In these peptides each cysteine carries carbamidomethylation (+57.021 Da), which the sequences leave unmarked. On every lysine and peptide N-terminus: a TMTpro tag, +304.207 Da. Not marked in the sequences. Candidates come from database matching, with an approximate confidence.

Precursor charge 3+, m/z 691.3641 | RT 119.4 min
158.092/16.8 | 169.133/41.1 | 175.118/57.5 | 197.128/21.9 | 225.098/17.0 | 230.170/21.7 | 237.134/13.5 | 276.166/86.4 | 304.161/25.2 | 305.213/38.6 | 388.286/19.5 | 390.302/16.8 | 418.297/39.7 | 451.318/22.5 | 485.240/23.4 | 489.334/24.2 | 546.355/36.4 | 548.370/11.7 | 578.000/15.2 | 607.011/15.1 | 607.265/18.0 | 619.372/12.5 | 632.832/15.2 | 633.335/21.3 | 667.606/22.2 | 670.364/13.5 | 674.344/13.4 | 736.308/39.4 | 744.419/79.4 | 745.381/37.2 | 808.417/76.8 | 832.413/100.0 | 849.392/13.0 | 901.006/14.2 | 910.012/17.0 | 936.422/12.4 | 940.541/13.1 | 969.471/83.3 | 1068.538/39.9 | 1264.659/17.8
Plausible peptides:
1. IAGM(ox)DPVVHSALQEER	confident
Precursor error: +0.6 ppm | Matched intensity: 71% | Backbone bonds with an ion: 11 of 15 | Protein match: 4'-phosphopantetheine phosphatase (PANK4, Q9NVE7) | Precursor neutral mass: 2071.070 Da | Order taken from the database: M4-D5, P6-V7, L12-E14
Identified fragments: 158.092 (y1-17), 169.133 (internal PV-28), 175.118 (y1), 197.128 (internal PV), 225.098 (internal HS), 237.134 (internal VH), 304.161 (y2), 305.213 (whole tag), 390.302 (a1), 418.297 (b1), 485.240 (y8^2+), 489.334 (b2), 546.355 (b3), 632.832 (y11^2+), 633.335 (y11^2+ isotope), 674.344 (y5), 744.419 (b5-64), 745.381 (y6), 808.417 (b5), 832.413 (y7), 940.541 (b7-64), 969.471 (y8), 1068.538 (y9), 1264.659 (y11)

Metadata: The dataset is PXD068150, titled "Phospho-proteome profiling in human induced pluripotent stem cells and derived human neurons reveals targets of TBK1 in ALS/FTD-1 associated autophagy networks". The biological source of the sample is Homo sapiens. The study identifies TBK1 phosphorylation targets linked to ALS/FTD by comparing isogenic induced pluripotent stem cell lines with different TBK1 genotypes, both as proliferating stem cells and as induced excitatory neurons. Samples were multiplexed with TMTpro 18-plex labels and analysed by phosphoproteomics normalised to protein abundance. Experimental condition: method: TMTpro 18-plex, Orbitrap HCD MS2. Cleaved with trypsin. Ion dissociation was performed by HCD.